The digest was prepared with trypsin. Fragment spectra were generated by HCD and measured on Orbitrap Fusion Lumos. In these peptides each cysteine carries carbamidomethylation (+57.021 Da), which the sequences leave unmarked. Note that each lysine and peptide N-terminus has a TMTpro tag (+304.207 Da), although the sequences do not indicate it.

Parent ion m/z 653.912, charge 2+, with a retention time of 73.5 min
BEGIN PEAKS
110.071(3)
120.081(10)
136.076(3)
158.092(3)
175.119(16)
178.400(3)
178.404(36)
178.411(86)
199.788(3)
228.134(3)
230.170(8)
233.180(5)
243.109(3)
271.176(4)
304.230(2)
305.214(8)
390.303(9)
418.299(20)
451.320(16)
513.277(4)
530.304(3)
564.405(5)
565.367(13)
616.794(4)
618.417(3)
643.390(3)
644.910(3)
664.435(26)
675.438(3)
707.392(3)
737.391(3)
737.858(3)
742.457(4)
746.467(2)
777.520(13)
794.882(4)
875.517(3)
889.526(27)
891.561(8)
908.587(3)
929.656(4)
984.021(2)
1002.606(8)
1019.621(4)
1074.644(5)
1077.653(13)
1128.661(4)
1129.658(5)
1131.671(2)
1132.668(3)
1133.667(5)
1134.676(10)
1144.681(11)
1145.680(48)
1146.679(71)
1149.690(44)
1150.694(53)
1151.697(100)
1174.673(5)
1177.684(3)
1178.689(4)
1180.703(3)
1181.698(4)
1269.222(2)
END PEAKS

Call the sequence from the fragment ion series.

Precursor neutral mass is 1305.809 Da (m/z 653.912, charge state 2+).

y series (read from the C-terminus; start 19.018, water plus a proton):
y1 175.119: +156.101 = R
y 530.304: +355.185 = unidentified residues
y 643.390: +113.086 = L/I
y 742.457: +99.067 = V
y 889.526: +147.069 = F
From the final y ion to the whole peptide (MH+): 417.29 = L/I with the terminal +304.21

b series from the N-terminal end, starting value H+ (1.007):
b1 418.299: +417.292 = L/I with the terminal +304.21
b2 565.367: +147.068 = F
b3 664.435: +99.068 = V
b4 777.520: +113.085 = L/I
b5 891.561: +114.041 = N
b6 1019.621: +128.060 = Q
Spacing between the final b ion and MH+ minus water: 269.19 = a gap, perhaps L/I + R

b 1019.621 plus y 175.119 differs from the neutral mass plus two protons by 113.08 = L/I

The peptide that matches is IFVLNQLR, with a calculated mass of 1305.809 Da. The steps do not tell L from I, so the letters chosen there are not shown by the ladders.

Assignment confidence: 99%
Peaks accounted for:
| m/z | ion |
|---|---|
| 120.08 | imm(F) |
| 158.09 | y1-17 |
| 175.12 | y1 |
| 271.18 | y2-17 |
| 305.21 | whole tag |
| 390.30 | a1 |
| 418.30 | b1 |
| 513.28 | y4-17 |
| 530.30 | y4 |
| 565.37 | b2 |
| 643.39 | y5 |
| 644.91 | prec-18^2+ |
| 664.44 | b3 |
| 742.46 | y6 |
| 777.52 | b4 |
| 889.53 | y7 |
| 891.56 | b5 |
| 1019.62 | b6 |